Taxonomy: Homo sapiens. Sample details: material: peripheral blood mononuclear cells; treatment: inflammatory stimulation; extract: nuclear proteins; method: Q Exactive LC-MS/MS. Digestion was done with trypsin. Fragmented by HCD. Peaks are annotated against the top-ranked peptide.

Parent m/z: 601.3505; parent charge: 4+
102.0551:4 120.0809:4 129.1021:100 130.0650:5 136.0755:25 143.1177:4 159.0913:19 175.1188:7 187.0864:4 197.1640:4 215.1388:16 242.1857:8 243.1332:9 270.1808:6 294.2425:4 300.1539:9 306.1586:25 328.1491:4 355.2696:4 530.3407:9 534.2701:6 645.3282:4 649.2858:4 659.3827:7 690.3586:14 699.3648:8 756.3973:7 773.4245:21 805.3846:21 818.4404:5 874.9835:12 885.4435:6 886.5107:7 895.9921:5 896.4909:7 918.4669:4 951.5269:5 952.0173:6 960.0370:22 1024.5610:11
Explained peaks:
* 530.3407 = y4
* 659.3827 = y5 +E
* 773.4245 = y6 +N
* 886.5107 = y7 +L
* 818.4404 = y13++
* 874.9835 = y14++ +I
* 960.0370 = y16++ +GI
* 1024.5610 = y17++ +E
* 242.1857 = b2 +IK
* 355.2696 = b3 +L
* 129.1021 = y1-H2O
* 756.3973 = y6-NH3
* 951.5269 = y16-NH3++
* 300.1539 = LEG internal
* 102.0551 = imm(E)
* 136.0755 = imm(Y)
Peptide: IKLEGIITRVETYLNENLRK
Estimated confidence: 90%
Not ruled out: n/a
Precursor error: +1.5 ppm
Matched intensity: 57%
Bond coverage: 9 of 19
From protein: Structural maintenance of chromosomes protein 3 (SMC3, Q9UQE7)
Position in protein: 819-838
Species: Homo sapiens
Precursor neutral mass: 2401.373 Da
Stretches of unproven order: I1-K2, G5-I6, T8-Y13, N17-K20